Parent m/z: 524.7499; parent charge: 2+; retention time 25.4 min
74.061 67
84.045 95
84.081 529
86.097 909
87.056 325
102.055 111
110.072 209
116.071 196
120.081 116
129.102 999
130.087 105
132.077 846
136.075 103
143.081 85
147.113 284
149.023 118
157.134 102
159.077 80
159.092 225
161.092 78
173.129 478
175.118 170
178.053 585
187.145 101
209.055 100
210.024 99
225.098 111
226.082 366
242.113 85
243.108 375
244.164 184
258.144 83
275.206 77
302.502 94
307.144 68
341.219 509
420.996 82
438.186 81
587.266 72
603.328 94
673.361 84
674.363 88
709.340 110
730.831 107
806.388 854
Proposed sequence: NQPGLTMC[+57.0215]K
Match confidence: 0.99
Modifications: carbamidomethylation on C8
Formula: C42H73N13O14S2
Theoretical neutral mass: 1047.4841 Da
Precursor error: +1.1 ppm
Source protein: Ceruloplasmin (CP, P00450)
Residues: 630-638
Protein's organism: Homo sapiens
Precursor neutral mass: 1047.485 Da
Cleavage: one end was not made by the enzyme
Stretches of unproven order: N1-Q2, G4-T6
Fragment assignments:
74.061 67 immonium T
84.045 95 immonium Q-NH3
84.081 529 immonium K-NH3
86.097 909 immonium L/I
87.056 325 a1
102.055 111 none
110.072 209 none
116.071 196 none
120.081 116 none
129.102 999 y1-H2O
130.087 105 y1-NH3
132.077 846 none
136.075 103 none
143.081 85 none
147.113 284 y1
149.023 118 none
157.134 102 none
159.077 80 none
159.092 225 none
161.092 78 none
173.129 478 none
175.118 170 none
178.053 585 none
187.145 101 none
209.055 100 none
210.024 99 none
225.098 111 b2-H2O
226.082 366 b2-NH3
242.113 85 none
243.108 375 b2
244.164 184 none
258.144 83 none
275.206 77 none
302.502 94 none
307.144 68 y2
341.219 509 none
420.996 82 none
438.186 81 y3
587.266 72 none
603.328 94 none
673.361 84 none
674.363 88 none
709.340 110 y6
730.831 107 none
806.388 854 y7

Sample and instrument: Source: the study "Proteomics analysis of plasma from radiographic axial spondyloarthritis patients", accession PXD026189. Species sampled: Homo sapiens. Recorded for this sample: material: depleted plasma; time: baseline; treatment: none (pre-treatment); clinical group: axial spondyloarthritis, responder. The proteins were cleaved with trypsin. Mass spectrometer used: Q Exactive HF.